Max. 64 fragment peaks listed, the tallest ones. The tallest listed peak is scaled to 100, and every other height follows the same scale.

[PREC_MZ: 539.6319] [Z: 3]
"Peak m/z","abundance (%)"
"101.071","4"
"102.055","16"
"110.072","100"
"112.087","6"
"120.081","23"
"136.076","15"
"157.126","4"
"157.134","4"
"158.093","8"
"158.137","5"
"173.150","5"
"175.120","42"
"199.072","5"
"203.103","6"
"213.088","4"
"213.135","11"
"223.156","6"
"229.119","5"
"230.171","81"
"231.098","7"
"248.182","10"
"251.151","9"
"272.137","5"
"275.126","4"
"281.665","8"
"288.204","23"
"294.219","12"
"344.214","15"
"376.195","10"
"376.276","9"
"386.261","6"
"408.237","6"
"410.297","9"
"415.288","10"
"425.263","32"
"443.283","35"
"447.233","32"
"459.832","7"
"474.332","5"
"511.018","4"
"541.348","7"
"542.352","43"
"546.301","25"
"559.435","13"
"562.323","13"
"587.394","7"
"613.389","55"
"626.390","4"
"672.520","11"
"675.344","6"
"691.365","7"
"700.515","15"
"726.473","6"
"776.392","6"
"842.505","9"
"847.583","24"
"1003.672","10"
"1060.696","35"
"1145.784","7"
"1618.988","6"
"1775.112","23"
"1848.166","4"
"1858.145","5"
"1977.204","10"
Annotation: 175.120 y1; 376.195 y3; 447.233 y4; 546.301 y5; 675.344 y6; 776.392 y7; 344.214 b1; 443.283 b2; 542.352 b3; 613.389 b4; 726.473 b5; 158.093 y1-NH3; 272.137 y2-NH3; 415.288 a2; 102.055 immonium E; 112.087 immonium R-NH3; 230.171 cleaved tag
Proposed peptide: (tmt)-NVVALDTEVASNR (prob. 0.99)
Modifications: a TMT 6/10/11-plex tag on the N-terminus
Monoisotopic mass: 1615.8732 Da
Precursor mass error: +0.4 ppm
Explained intensity: 42%
Cleavages seen: 11 of 12
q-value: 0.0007
Protein's organism: Homo sapiens
Precursor neutral mass: 1615.874 Da
Stretches of unproven order: S11-N12

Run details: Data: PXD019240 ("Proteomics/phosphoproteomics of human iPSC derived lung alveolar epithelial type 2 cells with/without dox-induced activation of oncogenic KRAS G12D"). Derived from Homo sapiens. The sample: strain: iPSC line with NKX2-1 GFP and SFTPC tdTomato reporters; material: iPSC-derived alveolar epithelial type 2 cells; genotype: doxycycline-inducible KRAS G12D in AAVS1; extract: whole proteome; tmt mix: doxycycline vs vehicle. The protease used was trypsin. Which instrument? Q Exactive HF-X. Charge deconvolution was applied to those fragments whose charge was readable.